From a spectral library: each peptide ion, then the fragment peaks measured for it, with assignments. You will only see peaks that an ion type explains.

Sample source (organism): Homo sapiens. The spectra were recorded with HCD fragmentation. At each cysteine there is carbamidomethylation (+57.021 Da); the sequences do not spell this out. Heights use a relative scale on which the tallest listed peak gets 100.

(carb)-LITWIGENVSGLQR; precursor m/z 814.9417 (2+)
129.102 13 a1
157.097 17 b1
159.092 15 imm W
175.119 9 y1
197.129 3 int. IT-H2O
215.139 3 int. IT
242.187 2 a2
260.139 7 int. TW-CO
270.124 4 int. TW-H2O
270.181 26 b2
272.176 6 int. WI-CO
286.151 2 y2-NH3
288.134 14 int. TW
300.156 3 int. IGE
300.171 2 int. WI
303.178 5 y2
343.234 2 a3
353.218 60 b3-H2O
371.229 28 b3
383.208 5 int. ITW-H2O
401.219 2 int. ITW
416.263 2 y3
473.282 10 y4
539.297 32 b4-H2O
543.289 2 y5-NH3
557.310 3 b4
560.315 20 y5
659.385 4 y6
670.395 2 b5
756.399 2 y7-NH3
773.427 11 y7
884.460 3 y8-H2O
902.470 11 y8
941.485 2 y9-H2O
942.466 5 y9-NH3
959.490 100 y9
1054.573 3 y10-H2O
1055.551 2 y10-NH3
1069.569 3 b9
1072.575 58 y10
1258.654 20 y11
1342.676 2 y12-NH3
1359.705 17 y12
Posterior probability: 0.99

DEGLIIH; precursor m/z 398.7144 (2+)
110.072 17 imm H
143.118 3 int. GL-CO
156.077 100 y1
171.113 5 int. GL
199.181 4 int. LI-CO
217.082 99 a2
227.066 2 b2-H2O
227.176 2 int. LI
245.077 35 b2
251.151 8 y2-H2O
269.161 57 y2
284.089 3 b3-H2O
284.197 37 int. GLI
302.099 17 b3
382.245 22 y3
387.188 2 a4
415.183 2 b4
495.330 6 y4
552.352 46 y5
663.386 3 y6-H2O
Posterior probability: 0.99

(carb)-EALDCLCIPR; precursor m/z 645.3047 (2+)
102.055 17 imm E
145.061 10 a1
157.134 9 int. AL-CO
173.056 72 b1
175.119 24 y1
185.128 7 int. AL
244.093 78 b2
255.145 15 y2-NH3
272.172 59 y2
300.157 13 int. ALD
357.180 9 b3
385.256 15 y3
389.148 10 int. LDC
434.152 12 int. CLC
545.286 31 y4
658.370 16 y5
818.402 55 y6
933.432 100 y7
1046.517 24 y8
1117.553 22 y9
Posterior probability: 0.99

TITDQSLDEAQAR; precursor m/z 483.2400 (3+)
175.121 15 y1
187.146 58 a2
215.142 21 b2
217.084 14 int. TD
245.080 12 int. DE
246.159 16 y2
345.144 12 int. TDQ
357.195 5 y3-NH3
374.219 22 y3
445.256 52 y4
541.264 3 b5-H2O
556.290 5 y5-H2O
559.278 5 b5
574.300 45 y5
628.299 15 b6-H2O
646.314 5 b6
671.316 9 y6-H2O
689.328 100 y6
802.415 15 y7
889.453 9 y8
Posterior probability: 0.99

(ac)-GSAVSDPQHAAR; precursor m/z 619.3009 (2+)
110.072 5 imm H
169.061 1 b2-H2O
175.119 8 y1
187.072 15 b2
187.108 1 int. VS
226.119 2 int. PQ
230.114 8 a3
240.098 41 b3-H2O
246.156 6 y2
258.109 90 b3
317.195 9 y3
329.183 5 a4
339.166 2 b4-H2O
340.186 24 y6^2
357.177 28 b4
397.700 2 y7^2
426.198 2 b5-H2O
441.214 9 y8^2
444.212 3 b5
454.252 11 y4
490.751 12 y9^2
526.269 6 y10^2
569.785 3 y11^2
610.295 5 precursor-H2O^2
679.364 100 y6
794.388 19 y7
863.417 2 y8-H2O
881.423 73 y8
980.496 21 y9
Posterior probability: 0.99